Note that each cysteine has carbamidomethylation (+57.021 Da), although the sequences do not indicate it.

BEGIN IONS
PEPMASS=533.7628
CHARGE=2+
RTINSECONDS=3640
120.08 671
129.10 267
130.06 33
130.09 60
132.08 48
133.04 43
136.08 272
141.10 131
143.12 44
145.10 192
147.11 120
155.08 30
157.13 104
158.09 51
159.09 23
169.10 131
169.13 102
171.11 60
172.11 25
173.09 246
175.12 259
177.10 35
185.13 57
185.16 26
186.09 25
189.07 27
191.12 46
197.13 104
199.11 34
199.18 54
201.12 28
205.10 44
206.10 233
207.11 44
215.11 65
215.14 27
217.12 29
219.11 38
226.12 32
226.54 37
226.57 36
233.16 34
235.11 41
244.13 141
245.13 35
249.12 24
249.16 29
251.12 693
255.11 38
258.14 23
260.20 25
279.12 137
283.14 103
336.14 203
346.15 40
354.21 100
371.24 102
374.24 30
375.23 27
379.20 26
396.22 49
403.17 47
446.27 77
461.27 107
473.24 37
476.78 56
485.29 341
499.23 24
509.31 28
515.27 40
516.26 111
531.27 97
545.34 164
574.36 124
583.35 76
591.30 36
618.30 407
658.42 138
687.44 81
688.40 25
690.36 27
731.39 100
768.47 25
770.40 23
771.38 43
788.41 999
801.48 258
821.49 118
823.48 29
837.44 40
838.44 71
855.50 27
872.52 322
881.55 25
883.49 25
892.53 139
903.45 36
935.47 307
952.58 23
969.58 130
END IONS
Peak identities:
- F immonium, 120.08
- C(cam) immonium, 133.04
- y1-NH3, 158.09
- y1, 175.12
- a2, 251.12
- GLS internal, 258.14
- b2, 279.12
- b3, 336.14
- y3-NH3, 354.21
- y3, 371.24
- y4, 531.27
- y5, 618.30
- y6, 731.39
- y7-H2O, 770.40
- y7-NH3, 771.38
- y7, 788.41
- y8, 935.47
Best match: MFGLSCPVR, very high
Elemental formula: C46H75N13O12S2; Calculated mass: 1065.5100 Da; Mass error: +1.0 ppm; Protein: Radical SAM protein YgiQ (Ferpe_0790, H9UBL3); Residues: 364-372; Neutral mass: 1065.511 Da; Cleavage: one end was not made by the enzyme

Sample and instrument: The sample originates from Fervidobacterium pennivorans DSM 9078. The sample: strain: DSM 9078; genome: CP003260. Digestion protease: trypsin. Measured on Orbitrap Exploris 480.